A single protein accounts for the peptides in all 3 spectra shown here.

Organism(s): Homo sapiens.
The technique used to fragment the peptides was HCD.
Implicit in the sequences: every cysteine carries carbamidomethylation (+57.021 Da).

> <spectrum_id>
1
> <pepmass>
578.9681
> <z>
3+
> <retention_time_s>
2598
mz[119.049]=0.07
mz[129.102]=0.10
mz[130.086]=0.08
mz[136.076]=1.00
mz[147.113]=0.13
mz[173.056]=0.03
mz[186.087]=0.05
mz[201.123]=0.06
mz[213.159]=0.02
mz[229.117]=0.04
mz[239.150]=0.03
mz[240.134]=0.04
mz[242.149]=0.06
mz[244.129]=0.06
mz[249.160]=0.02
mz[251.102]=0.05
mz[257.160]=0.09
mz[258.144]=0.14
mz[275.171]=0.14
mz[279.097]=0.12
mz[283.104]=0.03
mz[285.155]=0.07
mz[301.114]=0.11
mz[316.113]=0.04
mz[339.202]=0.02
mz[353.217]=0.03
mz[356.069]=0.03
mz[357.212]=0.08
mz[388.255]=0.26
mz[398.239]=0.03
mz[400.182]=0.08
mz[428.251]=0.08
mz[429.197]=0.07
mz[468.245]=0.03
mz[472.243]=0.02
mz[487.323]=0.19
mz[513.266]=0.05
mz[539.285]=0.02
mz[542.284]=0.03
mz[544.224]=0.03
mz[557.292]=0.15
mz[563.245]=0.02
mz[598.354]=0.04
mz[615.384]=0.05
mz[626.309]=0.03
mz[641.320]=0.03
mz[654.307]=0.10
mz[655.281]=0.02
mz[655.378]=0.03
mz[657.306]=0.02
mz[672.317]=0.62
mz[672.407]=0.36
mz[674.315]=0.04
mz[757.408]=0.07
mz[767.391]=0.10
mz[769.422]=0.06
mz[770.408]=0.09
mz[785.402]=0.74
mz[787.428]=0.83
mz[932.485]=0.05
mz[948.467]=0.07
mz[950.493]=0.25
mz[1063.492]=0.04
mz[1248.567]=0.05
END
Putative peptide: KDLAEDLYDGQVLQK (confident, 99%)
Explained peaks: 129.102 is y1-H2O | 130.086 is y1-NH3 | 136.076 is imm(Y) | 147.113 is y1 | 173.056 is int DG | 186.087 is int GQ | 201.123 is int DL-CO | 213.159 is int VL | 229.117 is int DL | 242.149 is int LQ | 244.129 is b2 | 251.102 is int YD-CO | 257.160 is y2-H2O | 258.144 is y2-NH3 | 275.171 is y2 | 279.097 is int YD | 285.155 is int GQV | 301.114 is int DGQ | 316.113 is int AED | 339.202 is b3-H2O | 357.212 is b3 | 388.255 is y3 | 398.239 is int GQVL | 400.182 is int DGQV | 428.251 is b4 | 429.197 is int DLAE | 487.323 is y4 | 539.285 is b5-H2O | 557.292 is b5 | 598.354 is y5-NH3 | 615.384 is y5 | 654.307 is b6-H2O | 655.378 is y6-NH3 | 672.317 is b6 | 672.407 is y6 | 757.408 is a7 | 767.391 is b7-H2O | 769.422 is y7-H2O | 770.408 is y7-NH3 | 785.402 is b7 | 787.428 is y7 | 932.485 is y8-H2O | 948.467 is b8 | 950.493 is y8 | 1063.492 is b9 | 1248.567 is b11

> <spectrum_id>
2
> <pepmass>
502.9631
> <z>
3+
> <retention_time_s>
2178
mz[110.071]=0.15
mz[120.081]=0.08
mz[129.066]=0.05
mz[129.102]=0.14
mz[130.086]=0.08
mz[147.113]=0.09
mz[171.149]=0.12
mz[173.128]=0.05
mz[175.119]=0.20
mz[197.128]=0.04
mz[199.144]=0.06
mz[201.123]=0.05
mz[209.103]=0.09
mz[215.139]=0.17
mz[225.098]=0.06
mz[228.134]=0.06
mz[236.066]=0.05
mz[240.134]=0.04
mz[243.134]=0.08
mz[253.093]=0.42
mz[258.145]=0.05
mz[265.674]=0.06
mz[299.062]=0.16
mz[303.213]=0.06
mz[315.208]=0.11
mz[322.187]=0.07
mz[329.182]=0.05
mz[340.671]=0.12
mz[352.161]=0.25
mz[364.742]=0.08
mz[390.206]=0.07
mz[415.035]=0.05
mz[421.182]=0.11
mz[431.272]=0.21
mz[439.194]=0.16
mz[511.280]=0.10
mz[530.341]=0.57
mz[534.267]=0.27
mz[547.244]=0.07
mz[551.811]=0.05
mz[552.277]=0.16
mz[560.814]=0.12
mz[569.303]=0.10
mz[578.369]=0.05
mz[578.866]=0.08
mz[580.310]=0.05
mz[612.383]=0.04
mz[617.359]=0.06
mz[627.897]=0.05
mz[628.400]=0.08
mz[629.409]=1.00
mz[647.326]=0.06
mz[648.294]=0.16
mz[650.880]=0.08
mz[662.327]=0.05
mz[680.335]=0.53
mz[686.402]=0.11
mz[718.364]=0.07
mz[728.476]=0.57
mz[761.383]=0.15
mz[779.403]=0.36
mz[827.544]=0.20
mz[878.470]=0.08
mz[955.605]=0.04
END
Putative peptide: DHVSIQVVVVQKR (confident, 99%)
Explained peaks: 110.071 is imm(H) | 171.149 is int VV-CO | 173.128 is int SI-CO | 175.119 is y1 | 199.144 is int VV | 201.123 is int SI | 225.098 is a2 | 228.134 is int QV | 253.093 is b2 | 265.674 is y4++ | 303.213 is y2 | 315.208 is y5++ | 329.182 is int SIQ | 340.671 is b6++ | 352.161 is b3 | 364.742 is y6++ | 390.206 is b7++ | 421.182 is b4-H2O | 431.272 is y3 | 439.194 is b4 | 530.341 is y4 | 534.267 is b5-H2O | 552.277 is b5 | 578.369 is y10++ | 612.383 is y5-NH3 | 627.897 is y11++ | 629.409 is y5 | 662.327 is b6-H2O | 680.335 is b6 | 728.476 is y6 | 779.403 is b7 | 827.544 is y7 | 878.470 is b8 | 955.605 is y8

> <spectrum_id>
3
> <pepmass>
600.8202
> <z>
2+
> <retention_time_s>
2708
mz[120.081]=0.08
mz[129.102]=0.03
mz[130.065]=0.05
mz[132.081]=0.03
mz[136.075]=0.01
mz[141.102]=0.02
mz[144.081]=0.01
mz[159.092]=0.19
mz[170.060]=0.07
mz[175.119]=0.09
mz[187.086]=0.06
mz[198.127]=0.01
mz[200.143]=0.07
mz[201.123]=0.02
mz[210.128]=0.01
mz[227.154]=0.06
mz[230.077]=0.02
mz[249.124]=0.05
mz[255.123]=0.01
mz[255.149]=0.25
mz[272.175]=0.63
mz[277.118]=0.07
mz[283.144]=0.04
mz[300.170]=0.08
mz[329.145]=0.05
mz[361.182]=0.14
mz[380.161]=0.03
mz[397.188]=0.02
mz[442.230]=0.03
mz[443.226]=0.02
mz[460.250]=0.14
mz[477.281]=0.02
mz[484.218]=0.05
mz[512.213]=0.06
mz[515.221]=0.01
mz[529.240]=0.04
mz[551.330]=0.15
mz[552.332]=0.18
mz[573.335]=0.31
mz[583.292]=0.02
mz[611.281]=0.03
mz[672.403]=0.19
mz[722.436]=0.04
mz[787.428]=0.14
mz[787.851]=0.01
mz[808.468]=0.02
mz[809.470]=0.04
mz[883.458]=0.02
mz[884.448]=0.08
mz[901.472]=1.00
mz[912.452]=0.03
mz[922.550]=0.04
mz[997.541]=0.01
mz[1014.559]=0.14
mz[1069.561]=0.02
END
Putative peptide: WINDVLVGER (confident, 99%)
Explained peaks: 159.092 is imm(W) | 175.119 is y1 | 230.077 is int ND | 272.175 is a2 | 300.170 is b2 | 329.145 is int NDV | 361.182 is y3 | 397.188 is b3-NH3 | 442.230 is y8-H2O++ | 443.226 is y4-NH3 | 460.250 is y4 | 512.213 is b4-NH3 | 529.240 is b4 | 573.335 is y5 | 611.281 is b5-NH3 | 672.403 is y6 | 787.428 is y7 | 883.458 is y8-H2O | 884.448 is y8-NH3 | 901.472 is y8 | 1014.559 is y9

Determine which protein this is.
Alpha-parvin (PARVA, Q9NVD7).

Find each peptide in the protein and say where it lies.
WINDVLVGER (104-113), KDLAEDLYDGQVLQK (117-131), DHVSIQVVVVQKR (209-221).

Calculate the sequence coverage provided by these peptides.
38 of 372 amino acid residues (10%).